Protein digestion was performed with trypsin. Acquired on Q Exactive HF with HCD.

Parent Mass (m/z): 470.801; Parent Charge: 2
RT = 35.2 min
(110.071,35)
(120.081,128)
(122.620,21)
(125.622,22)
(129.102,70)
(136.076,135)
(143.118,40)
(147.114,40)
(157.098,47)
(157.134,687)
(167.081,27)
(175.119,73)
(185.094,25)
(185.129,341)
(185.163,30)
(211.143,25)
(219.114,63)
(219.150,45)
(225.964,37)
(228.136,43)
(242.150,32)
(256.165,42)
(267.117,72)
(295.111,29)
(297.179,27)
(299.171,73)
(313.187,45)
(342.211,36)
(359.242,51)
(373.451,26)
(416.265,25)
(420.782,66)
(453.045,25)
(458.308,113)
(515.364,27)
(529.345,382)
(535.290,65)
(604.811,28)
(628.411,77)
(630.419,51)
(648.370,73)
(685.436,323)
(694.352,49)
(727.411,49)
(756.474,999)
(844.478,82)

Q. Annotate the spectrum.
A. y8 756.474, a2 157.134, y5 529.345, b2 185.129, y7 685.436, y4 458.308, y6 628.411, y1 175.119, internal AGVA 299.171, internal GV-CO 129.102, y3 359.242, internal GV 157.098, b4 313.187, internal AGV 228.136, b3 256.165, y3-NH3 342.211, internal IAG 242.150

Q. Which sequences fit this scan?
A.
#1 AIAGVAVALR [near certain]

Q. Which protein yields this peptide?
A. Serine hydroxymethyltransferase (F2P81_012274, A0A6A4SH83), residues 780 to 789; the same sequence is also encoded elsewhere (other genes: 2).

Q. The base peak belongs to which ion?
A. That's y8 at m/z 756.474, in other words the last 8 residues (AGVAVALR), charge 1+.

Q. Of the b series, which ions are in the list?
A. b2, b3 and b4.